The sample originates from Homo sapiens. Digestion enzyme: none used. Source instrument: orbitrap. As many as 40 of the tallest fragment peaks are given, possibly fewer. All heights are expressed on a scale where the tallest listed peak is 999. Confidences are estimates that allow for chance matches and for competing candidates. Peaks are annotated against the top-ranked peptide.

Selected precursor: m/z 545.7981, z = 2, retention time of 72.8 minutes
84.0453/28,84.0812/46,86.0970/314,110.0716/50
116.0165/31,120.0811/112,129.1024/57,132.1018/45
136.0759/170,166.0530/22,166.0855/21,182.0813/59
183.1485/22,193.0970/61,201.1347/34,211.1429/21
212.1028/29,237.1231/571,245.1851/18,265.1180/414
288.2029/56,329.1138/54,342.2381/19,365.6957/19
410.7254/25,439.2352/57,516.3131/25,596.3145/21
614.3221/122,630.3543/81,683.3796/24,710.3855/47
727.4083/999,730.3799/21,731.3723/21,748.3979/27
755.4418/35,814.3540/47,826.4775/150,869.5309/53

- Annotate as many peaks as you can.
  - y1 +I, 132.1018
- y2 +R, 288.2029
- y4 +ID, 516.3131
- y5 +N, 630.3543
- y6 +P, 727.4083
- y7 +V, 826.4775
- b2 +TY, 265.1180
- y6-17, 710.3855
- a2, 237.1231
- int PN, 212.1028
- int PNIDR, 596.3145
- imm L/I, 86.0970
- imm Y, 136.0759

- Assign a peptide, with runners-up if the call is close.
  TYVPNIDRI, very strong, 99%

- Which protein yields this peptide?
  Microtubule-associated tumor suppressor 1 (MTUS1, Q9ULD2), residues 654 to 662.

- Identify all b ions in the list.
  b2.